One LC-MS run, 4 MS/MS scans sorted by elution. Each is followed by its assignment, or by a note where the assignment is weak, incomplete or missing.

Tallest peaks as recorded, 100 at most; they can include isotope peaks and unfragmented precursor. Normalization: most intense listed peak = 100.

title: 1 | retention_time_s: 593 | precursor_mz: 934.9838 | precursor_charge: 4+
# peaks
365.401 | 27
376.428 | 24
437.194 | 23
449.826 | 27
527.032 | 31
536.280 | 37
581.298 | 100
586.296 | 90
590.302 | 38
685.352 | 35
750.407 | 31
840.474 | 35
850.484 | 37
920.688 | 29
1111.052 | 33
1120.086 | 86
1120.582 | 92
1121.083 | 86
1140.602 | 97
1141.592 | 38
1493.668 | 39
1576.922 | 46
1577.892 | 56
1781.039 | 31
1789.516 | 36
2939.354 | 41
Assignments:
581.30: b11-H2O^2+
1140.60: y11
1120.58: y20^2+ iso1
586.30: y5
1120.09: y20^2+
1121.08: y20^2+ iso2
1576.92: y15
590.30: b11^2+
1141.59: y11 iso1
536.28: b5
685.35: y6
1111.05: y20-H2O^2+
750.41: b7
Call: DHGLLTIVDNTFATPYC[Carbamidomethyl]QNPLLLGADIVVH[Carbamidomethyl]SGTK (prob. 35%)

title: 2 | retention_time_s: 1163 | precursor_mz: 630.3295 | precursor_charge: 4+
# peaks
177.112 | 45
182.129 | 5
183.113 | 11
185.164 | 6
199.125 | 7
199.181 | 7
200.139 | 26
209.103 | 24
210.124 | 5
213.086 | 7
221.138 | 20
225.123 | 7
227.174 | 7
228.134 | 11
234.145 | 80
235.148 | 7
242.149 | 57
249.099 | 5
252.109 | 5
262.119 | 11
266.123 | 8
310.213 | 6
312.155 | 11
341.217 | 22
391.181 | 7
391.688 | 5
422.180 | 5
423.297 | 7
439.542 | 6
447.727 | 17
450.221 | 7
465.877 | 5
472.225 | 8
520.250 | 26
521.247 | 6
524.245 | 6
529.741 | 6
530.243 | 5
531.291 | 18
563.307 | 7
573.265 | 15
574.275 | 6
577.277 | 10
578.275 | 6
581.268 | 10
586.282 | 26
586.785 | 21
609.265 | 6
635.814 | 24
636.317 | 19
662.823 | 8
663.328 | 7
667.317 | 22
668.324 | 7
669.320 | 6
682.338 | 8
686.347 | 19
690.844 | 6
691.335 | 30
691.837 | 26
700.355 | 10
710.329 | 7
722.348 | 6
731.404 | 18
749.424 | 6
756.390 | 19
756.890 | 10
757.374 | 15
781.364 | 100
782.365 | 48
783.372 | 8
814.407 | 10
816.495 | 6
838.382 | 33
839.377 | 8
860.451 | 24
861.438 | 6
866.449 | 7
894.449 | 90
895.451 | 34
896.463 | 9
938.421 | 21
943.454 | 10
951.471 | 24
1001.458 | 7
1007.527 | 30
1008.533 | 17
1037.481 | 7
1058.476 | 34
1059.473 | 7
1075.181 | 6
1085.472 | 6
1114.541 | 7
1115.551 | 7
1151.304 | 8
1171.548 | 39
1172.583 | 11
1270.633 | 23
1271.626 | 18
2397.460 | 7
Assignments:
781.36: b7
894.45: b8
234.15: y2
242.15: int. LQ
782.37: b7 iso1
1171.55: y10
895.45: b8 iso1
1058.48: y9
691.34: y12-NH3^2+
1007.53: b9
520.25: b5
691.84: y12-NH3^2+ iso1
586.28: y10^2+
200.14: int. NL-CO
635.81: y11^2+
209.10: b2
1270.63: y11
667.32: b6
341.22: int. NLL
586.79: y10^2+ iso1
636.32: y11^2+ iso1
756.39: y13^2+
686.35: int. PDVFNL
1271.63: y11 iso1
447.73: b8^2+
1008.53: b9 iso1
573.27: int. PDVFN
757.37: y6
262.12: int. FN
312.16: int. PDV
228.13: int. NL
943.45: y8
814.41: y7
577.28: y10-H2O^2+
756.89: y13^2+ iso1
896.46: b8 iso2
783.37: b7 iso2
472.23: y8^2+
199.18: int. LL-CO
227.17: int. LL
866.45: a8
450.22: y4
563.31: y5
1059.47: y9 iso1
235.15: y2 iso1
668.32: b6 iso1
213.09: int. PD
391.18: b7^2+
521.25: b5 iso1
529.74: y9^2+
669.32: b6 iso2
574.28: int. PDVFN iso1
524.25: int. H[Carbamidomethyl]LTD
690.84: y12-H2O^2+
530.24: y9^2+ iso1
252.11: int. GH[Carbamidomethyl]
391.69: b7^2+ iso1
Call: AHPDVFNLLLQVLDEGH[Carbamidomethyl]LTDSK (prob. 55%); alternatively AHPDVFNLLLQVLDE[Carbamidomethyl]GHLTDSK (prob. 15%)
The fragments leave the site open.

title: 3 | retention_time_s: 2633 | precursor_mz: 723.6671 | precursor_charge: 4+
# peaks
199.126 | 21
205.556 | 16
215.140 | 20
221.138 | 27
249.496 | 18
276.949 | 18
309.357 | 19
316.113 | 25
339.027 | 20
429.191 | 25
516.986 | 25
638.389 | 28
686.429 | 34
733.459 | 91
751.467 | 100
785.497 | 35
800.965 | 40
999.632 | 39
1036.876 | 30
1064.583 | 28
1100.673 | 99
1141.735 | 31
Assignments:
751.47: b7
1100.67: y9
733.46: b7-H2O
999.63: y8
785.50: y6
686.43: y5
638.39: b6
429.19: int. IAED
316.11: int. AED
215.14: int. LT
Call: EGKPLLIIAEDIEGEALTTLVVNK[Carbamidomethyl]LR (prob. 35%)

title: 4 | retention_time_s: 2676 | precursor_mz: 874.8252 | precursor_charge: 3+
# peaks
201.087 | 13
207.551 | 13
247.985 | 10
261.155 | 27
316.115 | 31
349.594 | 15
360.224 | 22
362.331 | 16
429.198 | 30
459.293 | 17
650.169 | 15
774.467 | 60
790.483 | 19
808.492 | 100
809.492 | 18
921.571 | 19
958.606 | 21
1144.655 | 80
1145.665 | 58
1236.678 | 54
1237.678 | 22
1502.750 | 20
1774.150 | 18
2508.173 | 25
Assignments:
808.49: b7
1144.66: y11
774.47: y7
1145.67: y11 iso1
1236.68: b11
316.12: int. AED
429.20: int. IAED
261.16: y2
1237.68: b11 iso1
360.22: y3
958.61: y9
790.48: b7-H2O
921.57: b8
809.49: b7 iso1
459.29: y4
201.09: int. AE
Call: EGK[Carbamidomethyl]PLLIIAEDIEGEALTTLVVNK (prob. 10%); alternatively [Carbamidomethyl]-EGKPLLIIAEDIEGEALTTLVVNK (prob. 10%); alternatively E[Carbamidomethyl]GKPLLIIAEDIEGEALTTLVVNK (prob. 5%)
The fragments leave the site open.

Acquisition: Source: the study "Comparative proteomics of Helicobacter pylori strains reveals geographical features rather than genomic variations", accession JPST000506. Conditions of this sample: organism: Helicobacter pylori. Digestion was done with trypsin.